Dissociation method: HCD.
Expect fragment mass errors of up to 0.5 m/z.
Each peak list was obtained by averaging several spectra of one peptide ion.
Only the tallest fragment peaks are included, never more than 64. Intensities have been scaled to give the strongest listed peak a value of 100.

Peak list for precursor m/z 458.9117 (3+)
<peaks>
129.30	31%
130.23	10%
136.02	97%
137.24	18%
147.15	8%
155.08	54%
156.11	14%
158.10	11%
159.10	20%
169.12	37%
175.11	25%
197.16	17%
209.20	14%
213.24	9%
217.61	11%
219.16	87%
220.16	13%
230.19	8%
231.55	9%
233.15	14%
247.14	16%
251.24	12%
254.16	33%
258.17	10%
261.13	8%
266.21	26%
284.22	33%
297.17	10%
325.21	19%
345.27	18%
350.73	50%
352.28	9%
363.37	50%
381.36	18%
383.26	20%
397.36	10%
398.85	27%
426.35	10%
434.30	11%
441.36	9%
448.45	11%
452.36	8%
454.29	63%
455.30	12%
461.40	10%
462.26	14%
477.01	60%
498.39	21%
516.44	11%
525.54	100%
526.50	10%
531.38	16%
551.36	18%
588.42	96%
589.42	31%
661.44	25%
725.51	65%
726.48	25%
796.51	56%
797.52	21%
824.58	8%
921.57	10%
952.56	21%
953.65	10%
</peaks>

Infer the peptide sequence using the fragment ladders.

For the precursor at m/z 458.9117 in charge state 3+, the neutral mass is 1373.713 Da.

y series, read from the C-terminus, starting from water plus a proton (19.018):
y1 147.15: +128.13 = K/Q
y2 284.22: +137.07 = H
y3 397.36: +113.14 = L/I
y4 498.39: +101.03 = T
y5 661.44: +163.05 = Y
y6 824.58: +163.14 = Y
y7 921.57: +96.99 = P
Beyond the last y ion, up to the whole peptide (MH+): 453.15 = an unread stretch

b ladder from the N-terminus, baseline proton = 1.007:
b2 197.16: +196.15 = possibly P + V
b3 383.26: +186.10 = W
b4 454.29: +71.03 = A
b5 551.36: +97.07 = P

Reading, N- to C-terminus: (196.15 Da)WAPYYTLH(K/Q) (unresolved stretches are given as masses). Leu and Ile weigh the same, so both are written L.

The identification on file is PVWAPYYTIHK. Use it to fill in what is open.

196.15 Da is PV, whose residues add up to 196.121.
The peptide's calculated mass is 1373.713 Da.

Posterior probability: 99%
Peak assignments: 129.30 y1-H2O, 136.02 immonium Y, 147.15 y1, 159.10 immonium W, 169.12 a2, 197.16 b2, 266.21 y2-H2O, 284.22 y2, 383.26 b3, 397.36 y3, 454.29 b4, 455.30 b4 13C, 461.40 y7(2+), 498.39 y4, 551.36 b5, 661.44 y5, 824.58 y6, 921.57 y7